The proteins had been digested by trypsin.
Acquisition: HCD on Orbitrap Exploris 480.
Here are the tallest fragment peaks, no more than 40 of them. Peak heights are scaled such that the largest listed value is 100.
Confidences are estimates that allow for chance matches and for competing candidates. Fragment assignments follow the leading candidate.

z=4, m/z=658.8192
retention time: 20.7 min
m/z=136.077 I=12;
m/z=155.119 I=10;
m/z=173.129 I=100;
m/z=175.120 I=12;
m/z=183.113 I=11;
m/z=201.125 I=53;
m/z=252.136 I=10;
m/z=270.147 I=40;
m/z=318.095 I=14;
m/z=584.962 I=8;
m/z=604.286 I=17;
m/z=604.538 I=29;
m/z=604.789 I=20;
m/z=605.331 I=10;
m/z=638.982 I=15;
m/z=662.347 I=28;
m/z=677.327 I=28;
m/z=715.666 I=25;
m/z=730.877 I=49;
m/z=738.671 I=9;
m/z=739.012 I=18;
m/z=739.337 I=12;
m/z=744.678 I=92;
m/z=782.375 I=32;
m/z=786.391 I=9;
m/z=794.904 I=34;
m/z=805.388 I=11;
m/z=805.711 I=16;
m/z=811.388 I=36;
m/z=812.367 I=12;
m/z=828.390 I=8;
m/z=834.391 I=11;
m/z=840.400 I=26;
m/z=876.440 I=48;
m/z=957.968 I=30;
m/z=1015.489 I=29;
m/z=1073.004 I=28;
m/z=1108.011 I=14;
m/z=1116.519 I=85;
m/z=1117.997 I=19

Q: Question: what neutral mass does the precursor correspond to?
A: In daltons, 2631.248, from (m/z − 1.00728) × 4.

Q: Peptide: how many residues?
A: Its length is 22 residues.

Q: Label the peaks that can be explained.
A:
136.08,Imm-Y
173.13,a_2
175.12,y_1
183.11,b_2-H2O
201.13,b_2
270.15,b_3-H2O
318.10,int SDD
605.33,y_10(2+)
638.98,y_15(3+)
662.35,y_11(2+)
677.33,y_16(3+)
715.67,y_17(3+)
730.88,y_12(2+)
744.68,y_18(3+)
782.38,y_19(3+)
786.39,y_13-NH3(2+)
794.90,y_13(2+)
811.39,y_20(3+)
812.37,b_14(2+)
840.40,y_21(3+)
876.44,y_14(2+)
957.97,y_15(2+)
1015.49,y_16(2+)
1073.00,y_17(2+)
1108.01,y_18-NH3(2+)
1116.52,y_18(2+)

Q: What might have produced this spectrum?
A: LSSLSDDYYQHNAERHELLGER - almost certain, 99%